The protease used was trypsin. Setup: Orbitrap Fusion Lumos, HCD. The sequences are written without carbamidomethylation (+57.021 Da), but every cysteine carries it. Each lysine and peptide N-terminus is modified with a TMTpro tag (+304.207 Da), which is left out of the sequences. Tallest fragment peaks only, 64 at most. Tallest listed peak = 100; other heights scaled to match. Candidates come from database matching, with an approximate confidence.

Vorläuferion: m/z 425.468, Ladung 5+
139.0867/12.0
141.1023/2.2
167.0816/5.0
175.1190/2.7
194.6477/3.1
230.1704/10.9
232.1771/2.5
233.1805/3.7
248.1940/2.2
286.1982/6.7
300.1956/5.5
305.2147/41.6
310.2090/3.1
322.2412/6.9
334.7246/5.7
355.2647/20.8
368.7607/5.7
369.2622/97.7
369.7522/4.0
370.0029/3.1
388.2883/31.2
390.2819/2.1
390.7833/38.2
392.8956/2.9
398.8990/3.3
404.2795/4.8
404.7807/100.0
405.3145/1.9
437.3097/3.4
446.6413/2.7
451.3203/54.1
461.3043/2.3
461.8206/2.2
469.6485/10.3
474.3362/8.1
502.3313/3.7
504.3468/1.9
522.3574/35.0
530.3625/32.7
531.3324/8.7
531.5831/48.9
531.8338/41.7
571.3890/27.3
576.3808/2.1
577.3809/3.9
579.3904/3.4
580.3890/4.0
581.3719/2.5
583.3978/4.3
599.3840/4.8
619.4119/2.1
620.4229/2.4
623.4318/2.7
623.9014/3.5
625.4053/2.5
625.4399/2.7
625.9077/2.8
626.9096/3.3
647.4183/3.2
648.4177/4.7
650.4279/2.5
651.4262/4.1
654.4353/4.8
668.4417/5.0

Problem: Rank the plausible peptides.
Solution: {"KAPKS(ph)PAK": "firm, 98%"}

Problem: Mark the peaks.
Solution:
* 404.7807 = b2++
* 369.2622 = b1++
* 451.3203 = y1+
* 531.5831 = prec++++
* 531.8338 = prec++++ iso1
* 305.2147 = cleaved tag
* 522.3574 = y2+
* 310.2090 = y3++
* 446.6413 = b4+++
* 619.4119 = y3+
* 504.3468 = y2-H2O+